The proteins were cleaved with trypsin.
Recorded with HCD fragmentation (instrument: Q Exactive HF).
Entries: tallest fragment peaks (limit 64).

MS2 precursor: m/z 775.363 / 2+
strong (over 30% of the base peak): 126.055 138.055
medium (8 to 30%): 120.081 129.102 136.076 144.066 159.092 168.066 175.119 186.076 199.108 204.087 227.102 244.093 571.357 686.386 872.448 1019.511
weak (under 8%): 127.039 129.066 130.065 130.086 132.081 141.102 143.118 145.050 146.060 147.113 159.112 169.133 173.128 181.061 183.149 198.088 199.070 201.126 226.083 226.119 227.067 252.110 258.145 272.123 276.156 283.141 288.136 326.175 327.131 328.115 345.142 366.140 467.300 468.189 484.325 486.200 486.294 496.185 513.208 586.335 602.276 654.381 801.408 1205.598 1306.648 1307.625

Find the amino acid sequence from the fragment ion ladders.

The precursor's neutral mass is 1548.711 Da, given m/z 775.363 and charge 2+.

Here is the y series, read from the C-terminus and starting from water plus a proton (19.018):
y1 175.119: +156.101 = R
y ion 484.325: +309.206 = a gap, left open
y ion 571.357: +87.032 = S
y ion 686.386: +115.029 = D
y ion 801.408: +115.022 = D
y ion 872.448: +71.040 = A
y ion 1019.511: +147.063 = F
y ion 1205.598: +186.087 = W
y ion 1306.648: +101.050 = T
MH+ exceeds the last y ion by 243.07, corresponding to a gap that could be D + Q, or E + N

b ladder, read from the N-terminal end, beginning with a proton (1.007):
b2 244.093: +243.086 = a gap that could be D + Q, or E + N, or G + W
b3 345.142: +101.049 = T

Result: <243.086>TWFADDS<309.206>R, incomplete where a mass is shown.

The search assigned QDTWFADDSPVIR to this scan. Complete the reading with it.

243.086 Da is QD, whose residues add up to 243.086.
309.206 Da is PVI, whose residues add up to 309.205.
Whole peptide: calculated 1548.721 Da, measured 1548.711.

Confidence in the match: high
Annotated peaks:
120.081: imm F
159.092: imm W
175.119: y(1)+
226.083: b(2)-H2O+
227.067: b(2)-NH3+
244.093: b(2)+
327.131: b(3)-H2O+
328.115: b(3)-NH3+
345.142: b(3)+
467.300: y(4)-NH3+
484.325: y(4)+
513.208: b(4)-H2O+
571.357: y(5)+
686.386: y(6)+
801.408: y(7)+
872.448: y(8)+
1019.511: y(9)+
1205.598: y(10)+
1306.648: y(11)+